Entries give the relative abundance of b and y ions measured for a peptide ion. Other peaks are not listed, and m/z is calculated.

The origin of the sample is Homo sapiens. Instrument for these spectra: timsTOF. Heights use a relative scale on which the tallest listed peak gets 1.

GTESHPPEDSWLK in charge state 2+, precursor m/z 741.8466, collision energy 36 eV
```
  512.210:1.00 b5
  971.483:0.32 y8
  1336.580:0.23 b12
  648.335:0.19 y5
  1195.574:0.18 y10
  533.308:0.16 y4
  1223.496:0.16 b11
  777.378:0.15 y6
  1037.417:0.12 b10
  260.197:0.10 y2
  874.430:0.10 y7
```

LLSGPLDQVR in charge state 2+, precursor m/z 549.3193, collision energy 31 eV
```
  871.463:1.00 y8
  402.246:0.24 y3
  784.431:0.23 y7
  227.175:0.17 b2
  581.366:0.15 b6
  274.187:0.15 y2
  696.393:0.14 b7
  984.547:0.13 y9
  630.357:0.12 y5
  517.273:0.12 y4
  371.229:0.11 b4
  468.282:0.09 b5
  314.207:0.08 b3
  727.410:0.08 y6
  824.451:0.07 b8
```

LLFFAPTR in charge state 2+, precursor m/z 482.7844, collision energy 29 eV
```
  738.393:1.00 y6
  373.219:0.65 y3
  444.257:0.62 y4
  591.325:0.60 y5
  227.175:0.46 b2
  592.349:0.45 b5
  851.477:0.15 y7
```

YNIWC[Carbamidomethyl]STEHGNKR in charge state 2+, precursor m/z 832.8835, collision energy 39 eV
```
  278.114:1.00 b2
  928.460:0.74 y8
  740.380:0.42 y6
  391.198:0.42 b3
  1490.648:0.31 b12
  577.277:0.27 b4
  1054.430:0.25 b8
  841.427:0.20 y7
  1191.489:0.16 b9
  1362.553:0.16 b11
  1088.490:0.14 y9
```

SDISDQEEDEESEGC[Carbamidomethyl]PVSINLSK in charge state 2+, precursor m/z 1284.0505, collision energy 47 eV
```
  661.388:1.00 y6
  461.272:0.61 y4
  646.268:0.56 b6
  1290.636:0.55 y12
  574.356:0.49 y5
  857.509:0.46 y8
  1277.465:0.31 b11
  1074.561:0.19 y10
```

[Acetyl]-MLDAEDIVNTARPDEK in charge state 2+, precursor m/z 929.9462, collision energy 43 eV
```
  929.428:1.00 b8
  930.464:0.69 y8
  488.235:0.55 y4
  402.169:0.52 b3
  644.336:0.48 y5
  715.373:0.47 y6
  1257.643:0.44 y11
  602.249:0.43 b5
  1029.532:0.37 y9
  1142.616:0.33 y10
  830.360:0.29 b7
  473.206:0.27 b4
  816.421:0.25 y7
  717.276:0.23 b6
  1457.723:0.17 y13
```

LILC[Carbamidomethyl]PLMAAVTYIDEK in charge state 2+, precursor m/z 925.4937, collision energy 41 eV
```
  500.290:1.00 b4
  227.175:0.45 b2
  340.259:0.43 b3
  391.182:0.43 y3
  504.266:0.35 y4
  768.377:0.30 y6
  938.483:0.29 y8
  667.330:0.28 y5
  597.343:0.27 b5
  983.542:0.25 b9
  1082.610:0.24 b10
  1623.812:0.23 y14
  276.155:0.22 y2
  1253.645:0.18 y11
  841.467:0.18 b7
  912.505:0.17 b8
  1350.697:0.16 y12
  710.427:0.14 b6
  867.446:0.13 y7
  1009.520:0.12 y9
  1510.728:0.11 y13
  1140.561:0.09 y10
```

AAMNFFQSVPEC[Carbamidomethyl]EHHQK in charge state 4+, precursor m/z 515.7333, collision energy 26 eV
```
  532.733:1.00 y8^2
  763.346:0.79 y12^2
  582.267:0.75 y9^2
  549.289:0.67 y4
  625.783:0.61 y10^2
  678.332:0.60 y5
  535.233:0.52 b5
  689.812:0.50 y11^2
  484.206:0.46 y7^2
  274.122:0.39 b3
  838.362:0.30 y6
  897.392:0.29 b8
  1064.458:0.29 y8
  412.230:0.29 y3
  967.405:0.25 y7
  1250.558:0.17 y10
```

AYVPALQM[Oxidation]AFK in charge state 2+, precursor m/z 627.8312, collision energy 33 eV
```
  921.486:1.00 y8
  1108.550:0.52 b10
  753.396:0.50 y6
  502.266:0.41 b5
  1020.555:0.35 y9
  743.409:0.28 b7
  824.433:0.28 y7
```